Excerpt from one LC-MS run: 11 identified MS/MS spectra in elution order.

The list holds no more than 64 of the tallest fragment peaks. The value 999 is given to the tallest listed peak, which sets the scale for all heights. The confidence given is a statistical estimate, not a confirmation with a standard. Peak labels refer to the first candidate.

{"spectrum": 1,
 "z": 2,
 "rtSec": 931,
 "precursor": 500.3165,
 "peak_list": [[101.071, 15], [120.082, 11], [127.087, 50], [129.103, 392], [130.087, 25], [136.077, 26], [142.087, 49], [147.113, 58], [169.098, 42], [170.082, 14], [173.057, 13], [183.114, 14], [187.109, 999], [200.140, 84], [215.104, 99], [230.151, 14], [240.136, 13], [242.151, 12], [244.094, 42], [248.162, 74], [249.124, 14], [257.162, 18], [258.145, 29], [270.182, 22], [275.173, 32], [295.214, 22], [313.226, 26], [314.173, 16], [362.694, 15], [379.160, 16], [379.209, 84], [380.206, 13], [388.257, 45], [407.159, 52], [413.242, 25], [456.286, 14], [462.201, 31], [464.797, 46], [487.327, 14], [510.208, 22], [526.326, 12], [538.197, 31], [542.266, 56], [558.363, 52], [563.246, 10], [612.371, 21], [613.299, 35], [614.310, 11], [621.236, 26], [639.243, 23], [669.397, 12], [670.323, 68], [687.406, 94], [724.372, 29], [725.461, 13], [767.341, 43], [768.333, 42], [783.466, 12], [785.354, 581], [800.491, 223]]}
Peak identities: 147.113 = y1+ +K, 275.173 = y2+ +Q, 388.257 = y3+ +L, 487.327 = y4+ +V, 558.363 = y5+ +A, 687.406 = y6+ +E, 800.491 = y7+ +L, 464.797 = y8++ +K, 200.140 = b2+ +AK, 313.226 = b3+ +L, 612.371 = b6+ +EAV, 725.461 = b7+ +L, 129.103 = y1-H2O+, 130.087 = y1-NH3+, 257.162 = y2-H2O+, 258.145 = y2-NH3+, 669.397 = y6-H2O+, 783.466 = y7-NH3+, 456.286 = y8-NH3++, 183.114 = b2-NH3+, 295.214 = b3-H2O+, 314.173 = internal-LEA, 413.242 = internal-LEAV, 101.071 = immonium Q
Call: AKLEAVLQK
Conf.: firm, 99%
Competing matches: none close
Modified residues: none
Precursor mass error: +6.0 ppm
Backbone bonds with an ion: 8 of 8

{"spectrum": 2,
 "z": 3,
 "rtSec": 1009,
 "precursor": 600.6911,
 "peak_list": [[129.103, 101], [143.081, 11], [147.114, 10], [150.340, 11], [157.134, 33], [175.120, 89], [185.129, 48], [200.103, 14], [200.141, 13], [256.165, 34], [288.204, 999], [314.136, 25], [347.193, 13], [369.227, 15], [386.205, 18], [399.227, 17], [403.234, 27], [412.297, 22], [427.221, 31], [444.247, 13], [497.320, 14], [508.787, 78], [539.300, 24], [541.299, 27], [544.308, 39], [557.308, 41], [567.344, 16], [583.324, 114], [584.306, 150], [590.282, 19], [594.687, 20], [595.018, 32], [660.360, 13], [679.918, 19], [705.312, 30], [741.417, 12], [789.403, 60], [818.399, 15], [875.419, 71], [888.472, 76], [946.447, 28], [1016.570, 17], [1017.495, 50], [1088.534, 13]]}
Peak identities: 175.120 = y1+ +R, 369.227 = y3+ +PP, 497.320 = y4+ +K, 567.344 = y11++, 679.918 = y13++ +PK, 200.103 = b2+ +QA, 594.687 = precursor-H2O+++, 595.018 = precursor-NH3+++
Call: QALEPKPAVNAAIKPPR
Conf.: good, 90%
Competing matches: none close
Modified residues: none
Precursor mass error: +5.4 ppm
Backbone bonds with an ion: 6 of 16
Likely co-fragmented peptide: LAKVEAELAEK, 2+, precursor 600.85. Ions: 147.114 = y1+, 185.129 = b2+, 347.193 = y3+, 660.360 = y6+, 741.417 = b7+, 789.403 = y7+, 888.472 = y8+, 1016.570 = y9+

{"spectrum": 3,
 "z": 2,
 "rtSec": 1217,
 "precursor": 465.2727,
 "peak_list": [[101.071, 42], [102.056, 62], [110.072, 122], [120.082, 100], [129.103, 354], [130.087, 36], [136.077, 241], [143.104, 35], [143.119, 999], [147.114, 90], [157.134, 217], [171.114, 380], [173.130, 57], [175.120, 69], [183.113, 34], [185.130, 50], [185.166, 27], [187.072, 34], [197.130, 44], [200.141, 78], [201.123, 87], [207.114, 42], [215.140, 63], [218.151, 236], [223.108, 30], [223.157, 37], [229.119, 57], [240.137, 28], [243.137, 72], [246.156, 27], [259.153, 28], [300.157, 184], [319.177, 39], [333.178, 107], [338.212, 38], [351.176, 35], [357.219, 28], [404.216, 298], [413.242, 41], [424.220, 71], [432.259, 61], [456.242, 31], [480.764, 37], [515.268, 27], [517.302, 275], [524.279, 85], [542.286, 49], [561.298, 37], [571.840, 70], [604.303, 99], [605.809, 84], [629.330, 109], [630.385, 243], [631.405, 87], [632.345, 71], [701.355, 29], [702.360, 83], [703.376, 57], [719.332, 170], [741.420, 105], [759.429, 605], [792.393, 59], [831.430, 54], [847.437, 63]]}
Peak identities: 147.114 = y1+ +K, 218.151 = y2+ +A, 333.178 = y3+ +D, 404.216 = y4+ +A, 517.302 = y5+ +I, 259.153 = y5++, 630.385 = y6+ +L, 759.429 = y7+ +E, 171.114 = b2+ +AV, 300.157 = b3+ +E, 413.242 = b4+ +L, 129.103 = y1-H2O+, 130.087 = y1-NH3+, 200.141 = y2-H2O+, 201.123 = y2-NH3+, 741.420 = y7-H2O+, 143.119 = a2+, 157.134 = internal-IA-CO, 185.130 = internal-IA, 187.072 = internal-AD, 215.140 = internal-EL-CO, 229.119 = internal-VE, 243.137 = internal-EL, 102.056 = immonium E
Call: AVELIADAK
Conf.: firm, 99%
Competing matches: none close
Modified residues: none
Precursor mass error: +8.5 ppm
Backbone bonds with an ion: 7 of 8

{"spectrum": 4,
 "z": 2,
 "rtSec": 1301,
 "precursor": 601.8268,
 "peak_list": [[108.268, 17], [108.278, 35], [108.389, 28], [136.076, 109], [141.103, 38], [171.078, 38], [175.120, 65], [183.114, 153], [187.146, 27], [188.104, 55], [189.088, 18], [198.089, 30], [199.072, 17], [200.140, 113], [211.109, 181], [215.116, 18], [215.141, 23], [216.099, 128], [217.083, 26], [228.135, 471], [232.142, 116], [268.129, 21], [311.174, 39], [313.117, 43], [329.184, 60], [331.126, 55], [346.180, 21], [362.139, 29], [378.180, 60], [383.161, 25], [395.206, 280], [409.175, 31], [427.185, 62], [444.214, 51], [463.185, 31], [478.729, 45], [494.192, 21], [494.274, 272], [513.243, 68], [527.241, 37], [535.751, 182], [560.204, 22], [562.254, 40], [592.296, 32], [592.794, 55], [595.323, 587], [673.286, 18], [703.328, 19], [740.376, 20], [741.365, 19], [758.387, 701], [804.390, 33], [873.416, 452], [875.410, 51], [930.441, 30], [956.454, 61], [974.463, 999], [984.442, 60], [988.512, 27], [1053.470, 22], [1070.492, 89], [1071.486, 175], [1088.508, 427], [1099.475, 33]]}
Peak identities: 175.120 = y1+ +R, 232.142 = y2+ +G, 804.390 = y8+, 988.512 = y10+ +AL, 215.141 = b2+ +TL, 215.116 = y2-NH3+, 187.146 = a2+
Call: TLALTGEGVEGR
Conf.: good, 90%
Competing matches: none close
Modified residues: none
Precursor mass error: +7.3 ppm
Backbone bonds with an ion: 4 of 11
Likely co-fragmented peptide: INTDYTVYGR, 2+, precursor 601.30. Ions: 228.135 = b2+, 329.184 = b3+, 395.206 = y3+, 444.214 = b4+, 494.274 = y4+, 595.323 = y5+, 758.387 = y6+, 873.416 = y7+, 974.463 = y8+, 1088.508 = y9+

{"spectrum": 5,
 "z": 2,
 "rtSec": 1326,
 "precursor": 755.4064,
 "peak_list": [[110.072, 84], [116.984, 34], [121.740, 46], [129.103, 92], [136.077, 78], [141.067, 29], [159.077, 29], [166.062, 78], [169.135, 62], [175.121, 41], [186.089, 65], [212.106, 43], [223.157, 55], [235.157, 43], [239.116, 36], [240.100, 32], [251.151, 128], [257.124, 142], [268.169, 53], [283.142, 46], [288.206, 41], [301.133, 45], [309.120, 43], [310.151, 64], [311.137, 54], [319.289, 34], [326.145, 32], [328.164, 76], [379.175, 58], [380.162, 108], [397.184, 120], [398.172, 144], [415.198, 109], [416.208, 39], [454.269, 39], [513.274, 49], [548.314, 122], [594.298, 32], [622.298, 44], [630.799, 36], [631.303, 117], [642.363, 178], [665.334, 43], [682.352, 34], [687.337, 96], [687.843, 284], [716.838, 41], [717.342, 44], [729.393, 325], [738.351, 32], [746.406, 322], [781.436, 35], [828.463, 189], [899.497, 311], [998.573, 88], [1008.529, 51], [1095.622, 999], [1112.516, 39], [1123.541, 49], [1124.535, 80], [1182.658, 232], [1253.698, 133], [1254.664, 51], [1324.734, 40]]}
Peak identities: 175.121 = y1+ +R, 288.206 = y2+ +L, 642.363 = y6+, 729.393 = y7+ +S, 828.463 = y8+ +V, 899.497 = y9+ +A, 998.573 = y10+ +V, 1095.622 = y11+ +P, 548.314 = y11++, 1182.658 = y12+ +S, 1253.698 = y13+ +A, 1324.734 = y14+ +A, 186.089 = b2+ +QG, 257.124 = b3+ +A, 328.164 = b4+ +A, 415.198 = b5+ +S, 682.352 = b8+ +PVA, 781.436 = b9+ +V, 239.116 = b3-H2O+, 240.100 = b3-NH3+, 310.151 = b4-H2O+, 311.137 = b4-NH3+, 397.184 = b5-H2O+, 398.172 = b5-NH3+, 594.298 = b7-NH3+, 665.334 = b8-NH3+, 746.406 = precursor-H2O++, 141.067 = internal-AS-H2O, 159.077 = internal-AS, 268.169 = internal-PVA, 454.269 = internal-PVAVS
Call: QGAASPVAVSPAGELR
Conf.: firm, 99%
Competing matches: none close
Modified residues: none
Precursor mass error: +2.3 ppm
Backbone bonds with an ion: 11 of 15

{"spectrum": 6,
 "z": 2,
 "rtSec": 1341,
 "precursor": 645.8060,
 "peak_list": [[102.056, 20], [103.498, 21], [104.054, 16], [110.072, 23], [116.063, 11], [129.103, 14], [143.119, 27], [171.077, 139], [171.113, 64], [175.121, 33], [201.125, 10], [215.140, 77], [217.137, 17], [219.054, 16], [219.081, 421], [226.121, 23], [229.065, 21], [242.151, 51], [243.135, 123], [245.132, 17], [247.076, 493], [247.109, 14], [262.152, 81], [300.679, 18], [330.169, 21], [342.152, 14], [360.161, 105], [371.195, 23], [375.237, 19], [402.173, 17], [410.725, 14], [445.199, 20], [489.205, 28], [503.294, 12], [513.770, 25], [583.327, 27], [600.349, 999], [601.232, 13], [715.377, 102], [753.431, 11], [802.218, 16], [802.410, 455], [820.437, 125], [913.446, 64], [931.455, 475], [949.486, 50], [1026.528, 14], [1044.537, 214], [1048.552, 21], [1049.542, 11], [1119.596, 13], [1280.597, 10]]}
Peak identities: 175.121 = y1+ +R, 262.152 = y2+ +S, 375.237 = y3+ +I, 503.294 = y4+ +Q, 600.349 = y5+ +P, 300.679 = y5++, 715.377 = y6+ +D, 802.410 = y7+ +S, 931.455 = y8+ +E, 1044.537 = y9+ +L, 247.076 = b2+ +DM, 360.161 = b3+ +L, 489.205 = b4+ +E, 583.327 = y5-NH3+, 913.446 = y8-H2O+, 1026.528 = y9-H2O+, 513.770 = y9-H2O++, 229.065 = b2-H2O+, 342.152 = b3-H2O+, 219.081 = a2+, 201.125 = internal-IS, 215.140 = internal-LE-CO, 217.137 = internal-ML-CO, 226.121 = internal-PQ, 243.135 = internal-LE, 245.132 = internal-ML, 330.169 = internal-LES, 445.199 = internal-LESD, 102.056 = immonium E, 104.054 = immonium M
Call: DMLESDPQISR
Conf.: firm, 99%
Competing matches: none close
Modified residues: none
Precursor mass error: +4.1 ppm
Backbone bonds with an ion: 9 of 10
Likely co-fragmented peptide: VAAVEPLNGYTR, 2+, precursor 645.35. Ions: 171.113 = b2+, 242.151 = b3+, 820.437 = y7+, 949.486 = y8+, 1048.552 = y9+

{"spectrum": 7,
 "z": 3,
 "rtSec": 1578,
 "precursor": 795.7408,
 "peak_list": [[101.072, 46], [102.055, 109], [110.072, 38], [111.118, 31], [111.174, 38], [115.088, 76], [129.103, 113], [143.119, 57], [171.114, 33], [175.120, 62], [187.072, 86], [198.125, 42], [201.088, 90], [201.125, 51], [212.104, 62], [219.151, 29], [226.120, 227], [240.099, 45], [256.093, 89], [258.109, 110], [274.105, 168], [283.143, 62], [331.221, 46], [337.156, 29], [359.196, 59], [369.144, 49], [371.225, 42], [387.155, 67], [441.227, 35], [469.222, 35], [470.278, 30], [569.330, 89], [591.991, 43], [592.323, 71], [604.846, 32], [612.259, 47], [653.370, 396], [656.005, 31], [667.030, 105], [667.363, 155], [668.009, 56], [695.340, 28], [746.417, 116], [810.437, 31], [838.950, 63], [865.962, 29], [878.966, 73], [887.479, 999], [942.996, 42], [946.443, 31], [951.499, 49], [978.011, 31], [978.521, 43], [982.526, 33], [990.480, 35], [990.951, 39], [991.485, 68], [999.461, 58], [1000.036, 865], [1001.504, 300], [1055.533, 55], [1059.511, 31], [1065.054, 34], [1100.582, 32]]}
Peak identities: 175.120 = y1+ +R, 331.221 = y2+ +R, 371.225 = y6++, 470.278 = y8++ +PT, 569.330 = y10++ +PT, 604.846 = y11++ +A, 653.370 = y12++ +P, 746.417 = y13++ +W, 810.437 = y14++ +Q, 838.950 = y15++ +G, 887.479 = y16++ +P, 951.499 = y17++ +Q, 1000.036 = y18++ +P, 187.072 = b2+ +EG, 258.109 = b3+ +A, 387.155 = b4+ +E, 612.259 = b6+ +PQ, 878.966 = y16-NH3++, 942.996 = y17-NH3++, 1055.533 = y19-H2O++, 240.099 = b3-H2O+, 369.144 = b4-H2O+, 102.055 = a1+, 198.125 = internal-PQ-CO, 201.088 = internal-AE, 226.120 = internal-PQ, 283.143 = internal-QPG, 469.222 = internal-PGQW, 101.072 = immonium Q
Call: EGAEPQPGQWPAPTPTPLAERR
Conf.: firm, 99%
Competing matches: none close
Modified residues: none
Precursor mass error: +5.6 ppm
Backbone bonds with an ion: 15 of 21

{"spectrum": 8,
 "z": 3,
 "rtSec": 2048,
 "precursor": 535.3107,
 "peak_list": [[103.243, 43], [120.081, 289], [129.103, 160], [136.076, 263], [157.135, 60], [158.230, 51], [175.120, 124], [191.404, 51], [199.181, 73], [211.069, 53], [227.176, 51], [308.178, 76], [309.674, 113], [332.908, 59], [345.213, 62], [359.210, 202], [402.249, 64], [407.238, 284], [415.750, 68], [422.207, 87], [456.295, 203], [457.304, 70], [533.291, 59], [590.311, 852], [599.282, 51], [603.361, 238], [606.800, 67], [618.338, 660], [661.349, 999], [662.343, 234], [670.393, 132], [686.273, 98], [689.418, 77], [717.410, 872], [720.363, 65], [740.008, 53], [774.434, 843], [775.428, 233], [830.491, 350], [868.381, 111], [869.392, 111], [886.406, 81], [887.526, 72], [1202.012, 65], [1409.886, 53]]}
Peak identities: 175.120 = y1+ +R, 402.249 = y3+ +NI, 533.291 = y4+ +M, 590.311 = y5+ +G, 661.349 = y6+ +A, 774.434 = y7+ +L, 887.526 = y8+ +L, 308.178 = b3+ +LHG, 407.238 = b4+ +V, 618.338 = b6+ +PN, 309.674 = b6++, 717.410 = b7+ +V, 359.210 = b7++, 830.491 = b8+ +L, 415.750 = b8++, 689.418 = a7+, 199.181 = internal-LL-CO, 227.176 = internal-LL
Call: LHGVPNVLLAGMNIR
Conf.: firm, 99%
Competing matches: none close
Modified residues: none
Precursor mass error: +4.6 ppm
Backbone bonds with an ion: 10 of 14

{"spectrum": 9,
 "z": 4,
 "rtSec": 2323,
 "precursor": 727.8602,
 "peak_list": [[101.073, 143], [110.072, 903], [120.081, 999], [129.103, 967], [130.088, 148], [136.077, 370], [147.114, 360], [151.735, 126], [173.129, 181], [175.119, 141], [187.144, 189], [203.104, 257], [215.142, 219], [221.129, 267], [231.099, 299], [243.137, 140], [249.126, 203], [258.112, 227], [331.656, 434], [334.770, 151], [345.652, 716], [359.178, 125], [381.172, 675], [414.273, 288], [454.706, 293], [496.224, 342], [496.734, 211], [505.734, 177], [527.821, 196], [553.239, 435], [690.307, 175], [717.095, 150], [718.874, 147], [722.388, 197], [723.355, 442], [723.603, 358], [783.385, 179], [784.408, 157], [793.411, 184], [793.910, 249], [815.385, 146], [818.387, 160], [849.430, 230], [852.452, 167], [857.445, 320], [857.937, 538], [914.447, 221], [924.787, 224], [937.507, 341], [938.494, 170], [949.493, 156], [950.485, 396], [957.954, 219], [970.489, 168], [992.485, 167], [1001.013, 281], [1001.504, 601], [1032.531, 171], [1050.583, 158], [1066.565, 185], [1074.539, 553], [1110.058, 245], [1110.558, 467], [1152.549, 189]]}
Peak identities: 147.114 = y1+ +K, 414.273 = y4+ +GPL, 937.507 = y9+, 793.411 = y14++, 857.445 = y15++ +Q, 950.485 = y16++ +W, 1001.013 = y17++ +T, 1074.539 = y18++ +F, 1110.058 = y19++ +A, 553.239 = b5+, 690.307 = b6+ +H, 345.652 = b6++, 381.172 = b7++ +A, 454.706 = b8++ +F, 129.103 = y1-H2O+, 130.088 = y1-NH3+, 784.408 = y14-H2O++, 992.485 = y17-NH3++, 496.224 = b9-H2O++, 723.355 = precursor-H2O++++, 723.603 = precursor-NH3++++, 221.129 = internal-FT-CO, 249.126 = internal-FT, 258.112 = internal-QE, 101.073 = immonium Q, 110.072 = immonium H, 120.081 = immonium F, 136.077 = immonium Y, 793.910 = y14++ M+1, 1110.558 = y19++ M+1
Call: HGTQEHAFTWQEFTDRYAAAFGPLK
Conf.: good, 90%
Competing matches: none close
Modified residues: none
Precursor mass error: +13.3 ppm
Backbone bonds with an ion: 10 of 24

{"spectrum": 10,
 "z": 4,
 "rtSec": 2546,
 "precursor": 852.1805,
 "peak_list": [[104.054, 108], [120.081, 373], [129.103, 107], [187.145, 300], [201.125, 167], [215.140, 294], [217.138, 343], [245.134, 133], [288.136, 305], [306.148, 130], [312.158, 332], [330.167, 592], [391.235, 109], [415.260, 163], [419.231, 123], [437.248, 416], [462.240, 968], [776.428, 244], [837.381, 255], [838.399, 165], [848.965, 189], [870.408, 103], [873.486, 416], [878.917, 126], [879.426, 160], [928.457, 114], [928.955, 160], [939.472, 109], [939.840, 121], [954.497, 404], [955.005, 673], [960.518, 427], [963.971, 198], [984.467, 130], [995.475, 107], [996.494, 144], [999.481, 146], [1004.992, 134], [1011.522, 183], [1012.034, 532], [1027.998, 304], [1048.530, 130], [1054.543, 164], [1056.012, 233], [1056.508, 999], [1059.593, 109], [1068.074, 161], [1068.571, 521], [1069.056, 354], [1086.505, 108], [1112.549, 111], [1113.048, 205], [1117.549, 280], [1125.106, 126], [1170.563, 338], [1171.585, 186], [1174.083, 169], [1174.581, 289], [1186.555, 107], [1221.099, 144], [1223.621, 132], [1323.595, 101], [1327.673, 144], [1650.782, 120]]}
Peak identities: 776.428 = y6+, 873.486 = y7+ +P, 437.248 = y7++, 960.518 = y8+ +S, 1059.593 = y9+ +V, 1011.522 = y27+++, 1054.543 = y28+++ +E, 245.134 = b2+ +MI, 1004.992 = b18++, 1117.549 = b20++ +PQ, 1174.083 = b21++ +L, 1223.621 = b22++ +V, 217.138 = a2+, 312.158 = internal-IES-H2O, 330.167 = internal-IES, 104.054 = immonium M, 1174.581 = b21++ M+1
Call: MIESEPGHLAMDALLRDEPQLVSPPEVYLR
Conf.: good, 90%
Competing matches: none close
Modified residues: none
Precursor mass error: -5.3 ppm
Backbone bonds with an ion: 8 of 29

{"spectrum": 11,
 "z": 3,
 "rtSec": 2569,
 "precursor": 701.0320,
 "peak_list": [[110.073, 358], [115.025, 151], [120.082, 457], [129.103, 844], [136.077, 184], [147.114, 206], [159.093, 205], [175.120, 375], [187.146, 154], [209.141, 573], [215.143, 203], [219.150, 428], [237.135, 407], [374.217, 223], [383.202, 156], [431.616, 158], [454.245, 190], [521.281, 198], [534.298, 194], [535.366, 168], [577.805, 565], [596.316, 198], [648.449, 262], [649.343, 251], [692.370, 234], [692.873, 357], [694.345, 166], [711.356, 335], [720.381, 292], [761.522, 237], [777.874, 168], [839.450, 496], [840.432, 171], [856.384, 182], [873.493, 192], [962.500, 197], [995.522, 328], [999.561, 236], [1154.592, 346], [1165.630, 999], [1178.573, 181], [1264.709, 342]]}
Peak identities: 175.120 = y1+ +R, 374.217 = y4+ +AAG, 521.281 = y5+ +F, 649.343 = y6+ +Q, 720.381 = y7+ +A, 962.500 = y9+ +QN, 1178.573 = y11+ +SE, 215.143 = b2+ +LT, 187.146 = a2+, 120.082 = immonium F
Call: LTPADVAAAISEQNAQFAAGR
Conf.: good, 90%
Competing matches: none close
Modified residues: none
Precursor mass error: +6.7 ppm
Backbone bonds with an ion: 8 of 20

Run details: Recorded for this sample: material: cells; genotype: wild type; treatment: electron donor: methanol; dose: 20 mM; medium: sulfate basal medium with cobalt and vitamin B12; time: mid-exponential phase. Digestion: trypsin. Instrument: Orbitrap Exploris 480, HCD.